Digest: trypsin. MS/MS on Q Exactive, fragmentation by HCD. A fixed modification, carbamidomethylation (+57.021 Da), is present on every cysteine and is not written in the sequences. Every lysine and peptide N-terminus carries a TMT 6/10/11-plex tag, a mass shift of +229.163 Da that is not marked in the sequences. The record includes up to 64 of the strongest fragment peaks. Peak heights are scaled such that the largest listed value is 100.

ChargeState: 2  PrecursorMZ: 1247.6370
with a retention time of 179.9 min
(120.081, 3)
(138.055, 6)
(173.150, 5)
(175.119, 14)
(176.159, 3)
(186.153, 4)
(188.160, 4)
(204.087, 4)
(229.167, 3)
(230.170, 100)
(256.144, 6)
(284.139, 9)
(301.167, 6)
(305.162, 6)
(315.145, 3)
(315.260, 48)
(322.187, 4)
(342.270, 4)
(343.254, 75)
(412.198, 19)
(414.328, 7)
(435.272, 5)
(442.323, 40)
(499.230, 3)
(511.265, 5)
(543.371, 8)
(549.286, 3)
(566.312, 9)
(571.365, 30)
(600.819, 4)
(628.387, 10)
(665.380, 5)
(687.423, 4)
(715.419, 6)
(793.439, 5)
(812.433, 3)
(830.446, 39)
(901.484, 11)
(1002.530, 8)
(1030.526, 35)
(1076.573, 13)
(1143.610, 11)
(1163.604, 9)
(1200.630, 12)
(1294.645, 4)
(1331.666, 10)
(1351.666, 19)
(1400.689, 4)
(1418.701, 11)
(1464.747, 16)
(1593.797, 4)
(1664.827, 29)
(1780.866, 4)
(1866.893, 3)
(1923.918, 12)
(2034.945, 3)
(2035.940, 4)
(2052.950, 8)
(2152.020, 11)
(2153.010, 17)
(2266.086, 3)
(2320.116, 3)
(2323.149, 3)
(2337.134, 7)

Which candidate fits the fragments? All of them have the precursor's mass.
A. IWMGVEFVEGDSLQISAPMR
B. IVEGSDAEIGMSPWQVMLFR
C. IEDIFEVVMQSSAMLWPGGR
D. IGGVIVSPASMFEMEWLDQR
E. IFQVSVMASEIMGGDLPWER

The peptide is IVEGSDAEIGMSPWQVMLFR (B). Count the b and y ions that match: 5 for A, 29 for B, 4 for C, 4 for D and 4 for E.

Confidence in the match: secure
Labelled peaks: 120.08: immonium F, 175.12: y1+, 230.17: tag ion, 256.14: internal-PW-CO, 284.14: internal-PW, 305.16: y2-NH3+, 315.15: internal-WQ, 315.26: a1+, 322.19: y2+, 343.25: b1+, 412.20: internal-PWQ, 414.33: a2+, 435.27: y3+, 442.32: b2+, 499.23: internal-SPWQ, 511.27: internal-PWQV, 543.37: a3+, 549.29: y4-NH3+, 566.31: y4+, 571.37: b3+, 628.39: b4+, 665.38: y5+, 687.42: a5+, 715.42: b5+, 793.44: y6+, 812.43: b6-H2O+, 830.45: b6+, 901.48: b7+, 1002.53: a8+, 1030.53: b8+, 1076.57: y8+, 1143.61: b9+, 1163.60: y9+, 1200.63: b10+, 1294.65: y10+, 1331.67: b11+, 1351.67: y11+, 1400.69: b12-H2O+, 1418.70: b12+, 1464.75: y12+, 1593.80: y13+, 1664.83: y14+, 1866.89: y16+, 1923.92: y17+, 2034.95: y18-H2O+, 2035.94: y18-NH3+, 2052.95: y18+, 2152.02: y19+, 2153.01: y19+ 13C